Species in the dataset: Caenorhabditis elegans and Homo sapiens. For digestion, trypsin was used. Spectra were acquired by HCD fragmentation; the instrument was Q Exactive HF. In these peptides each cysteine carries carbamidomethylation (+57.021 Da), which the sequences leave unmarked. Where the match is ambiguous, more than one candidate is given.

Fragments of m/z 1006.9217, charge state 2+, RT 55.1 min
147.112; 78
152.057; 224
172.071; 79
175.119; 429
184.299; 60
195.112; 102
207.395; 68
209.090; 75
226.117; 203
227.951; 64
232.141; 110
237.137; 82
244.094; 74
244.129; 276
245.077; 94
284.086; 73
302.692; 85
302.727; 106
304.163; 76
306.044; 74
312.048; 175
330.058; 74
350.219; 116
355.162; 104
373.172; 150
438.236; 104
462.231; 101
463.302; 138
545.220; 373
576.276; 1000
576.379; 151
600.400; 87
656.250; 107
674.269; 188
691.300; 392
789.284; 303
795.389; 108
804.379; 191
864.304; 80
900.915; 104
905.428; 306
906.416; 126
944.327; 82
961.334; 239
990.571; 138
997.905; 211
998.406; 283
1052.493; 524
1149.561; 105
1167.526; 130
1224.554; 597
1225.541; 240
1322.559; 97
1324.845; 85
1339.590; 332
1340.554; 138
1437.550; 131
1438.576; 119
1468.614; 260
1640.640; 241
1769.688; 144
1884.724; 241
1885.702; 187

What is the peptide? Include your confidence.
KDEGDEDGDFTIDNGTER
Reliability: 0.99

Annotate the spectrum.
576.276 is y5 | 1224.554 is y11 | 1052.493 is y9 | 175.119 is y1 | 691.300 is y6 | 545.220 is b5 | 1339.590 is y12 | 905.428 is y8 | 789.284 is b7 | 998.406 is parent-NH3^2 | 244.129 is b2 | 1468.614 is y13 | 1884.724 is y17 | 1640.640 is y15 | 961.334 is b9 | 997.905 is parent-H2O^2 | 226.117 is b2-H2O | 804.379 is y7 | 674.269 is b6 | 373.172 is b3 | 1769.688 is y16 | 1437.550 is b13 | 1167.526 is y10 | 656.250 is b6-H2O | 355.162 is b3-H2O | 462.231 is y4 | 1322.559 is b12 | 245.077 is DE internal | 944.327 is b9-NH3 | 172.071 is NG internal | 304.163 is y2

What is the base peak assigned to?
The peak at m/z 576.276 belongs to y5, i.e. the last 5 residues (NGTER), charge 1+.